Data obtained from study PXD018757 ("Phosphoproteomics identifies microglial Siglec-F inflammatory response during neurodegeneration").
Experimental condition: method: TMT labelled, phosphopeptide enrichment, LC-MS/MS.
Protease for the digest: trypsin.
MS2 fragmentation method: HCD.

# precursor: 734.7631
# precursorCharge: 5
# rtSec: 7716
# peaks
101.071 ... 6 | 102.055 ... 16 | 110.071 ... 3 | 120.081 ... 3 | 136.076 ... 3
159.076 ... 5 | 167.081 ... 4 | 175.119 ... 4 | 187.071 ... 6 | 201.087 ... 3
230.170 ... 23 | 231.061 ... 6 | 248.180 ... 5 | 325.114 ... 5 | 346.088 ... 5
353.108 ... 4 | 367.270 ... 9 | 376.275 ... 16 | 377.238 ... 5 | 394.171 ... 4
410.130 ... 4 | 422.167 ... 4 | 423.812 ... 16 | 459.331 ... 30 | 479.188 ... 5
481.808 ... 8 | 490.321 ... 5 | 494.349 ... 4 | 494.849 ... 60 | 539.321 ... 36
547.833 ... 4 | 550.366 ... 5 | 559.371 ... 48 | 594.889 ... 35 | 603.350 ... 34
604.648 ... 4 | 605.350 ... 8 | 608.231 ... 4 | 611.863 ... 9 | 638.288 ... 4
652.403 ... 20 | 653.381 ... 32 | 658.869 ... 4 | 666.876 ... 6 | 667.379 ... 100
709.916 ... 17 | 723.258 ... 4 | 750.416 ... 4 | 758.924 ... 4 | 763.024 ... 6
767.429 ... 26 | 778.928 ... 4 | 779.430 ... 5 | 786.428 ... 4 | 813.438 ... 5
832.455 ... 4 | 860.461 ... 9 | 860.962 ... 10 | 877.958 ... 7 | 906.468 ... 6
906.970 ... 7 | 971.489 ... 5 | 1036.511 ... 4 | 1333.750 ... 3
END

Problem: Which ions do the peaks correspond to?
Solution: imm Q 101.071, imm E 102.055, imm F 120.081, int(EG-CO) 159.076, int(EG) 187.071, int(AE) 201.087, whole tag 230.170, int(DD) 231.061, int(DDD) 346.088, y2 2+ 367.270, y1 376.275, b1 377.238, y3 2+ 423.812, y4 2+ 459.331, b4 2+ 481.808, b2 490.321, y5 2+ 494.849, b5 2+ 539.321, y6-H2O 2+ 550.366, y6 2+ 559.371, y7 2+ 594.889, b6 2+ 603.350, b3 605.350, y8 2+ 652.403, b7-NH3 2+ 658.869, b7 2+ 667.379, y9 2+ 709.916, b9-H3PO4 2+ 750.416, y10 2+ 767.429, b10-H3PO4 2+ 778.928, b10-H3PO4 2+ isotope 779.430, y12 2+ 860.461, y12 2+ isotope 860.962, b7 1333.750

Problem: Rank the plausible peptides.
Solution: {"[TMT6plex]-FIDK[TMT6plex]DQQPS[Phospho]GS[Phospho]EGEDDDAEAALK[TMT6plex]K[TMT6plex]": "very high"}

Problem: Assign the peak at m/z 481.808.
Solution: The identity of the m/z 481.808 peak is b4 2+: the first 4 residues (FIDK), charge 2+.

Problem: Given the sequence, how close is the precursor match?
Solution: From the calculated m/z, 734.7607, an error of +3.3 ppm follows.

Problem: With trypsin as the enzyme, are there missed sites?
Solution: The peptide has 2, after K4 and K23.

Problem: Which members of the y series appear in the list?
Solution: y1, y2, y3, y4, y5, y6, y7, y8, y9, y10 and y12.